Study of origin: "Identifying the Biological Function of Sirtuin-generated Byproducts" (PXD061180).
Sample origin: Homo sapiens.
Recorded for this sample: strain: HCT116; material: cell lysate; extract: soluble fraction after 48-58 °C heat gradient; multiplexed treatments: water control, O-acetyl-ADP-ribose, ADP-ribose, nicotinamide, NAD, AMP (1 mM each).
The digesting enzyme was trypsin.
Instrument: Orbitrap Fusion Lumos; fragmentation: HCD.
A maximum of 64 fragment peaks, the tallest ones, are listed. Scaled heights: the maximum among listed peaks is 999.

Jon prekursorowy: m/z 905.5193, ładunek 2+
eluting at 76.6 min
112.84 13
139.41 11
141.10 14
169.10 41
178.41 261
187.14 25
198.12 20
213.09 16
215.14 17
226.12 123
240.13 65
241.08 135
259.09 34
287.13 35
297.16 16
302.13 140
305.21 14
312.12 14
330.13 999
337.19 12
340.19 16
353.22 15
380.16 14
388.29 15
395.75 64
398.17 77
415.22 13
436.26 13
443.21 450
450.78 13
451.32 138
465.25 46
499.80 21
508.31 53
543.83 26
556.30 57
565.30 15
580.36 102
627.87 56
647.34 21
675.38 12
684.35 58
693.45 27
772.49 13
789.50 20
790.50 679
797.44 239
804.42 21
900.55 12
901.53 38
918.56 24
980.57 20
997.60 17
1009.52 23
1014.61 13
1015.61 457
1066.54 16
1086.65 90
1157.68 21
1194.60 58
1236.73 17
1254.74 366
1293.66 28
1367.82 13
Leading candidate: [Acetyl]-TDALLPAAPQPLEK[TMTpro], 0.99
Modifications: acetylation on the N-terminus and a TMTpro tag on K14
Elemental formula: C76[13C]7H137N17[15N]2O25
Calculated mass: 1809.0209 Da
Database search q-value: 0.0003
Protein match: Rhophilin-2 (RHPN2, Q8IUC4)
Organism: Homo sapiens
Residues the ladder does not order: T1-D2
Assigned peaks:
internal-PA-CO	141.10
internal-PA	169.10
internal-PQ-CO	198.12
internal-PQ	226.12
internal-PAA	240.13
b2-H2O	241.08
b2	259.09
internal-APQ	297.16
a3	302.13
whole tag	305.21
b3-H2O	312.12
b3	330.13
internal-PAAP	337.19
internal-PLE	340.19
internal-LPAA	353.22
a4	415.22
internal-PQPL	436.26
b4	443.21
y1	451.32
internal-PAAPQ	465.25
y7²⁺	543.83
b5	556.30
internal-PQPLE	565.30
y2	580.36
y9²⁺	627.87
y3	693.45
y4-H2O	772.49
y4	790.50
y5-H2O	900.55
y5-NH3	901.53
y5	918.56
y6-H2O	997.60
y6	1015.61
y7	1086.65
y8	1157.68
y9-H2O	1236.73
y9	1254.74
y10	1367.82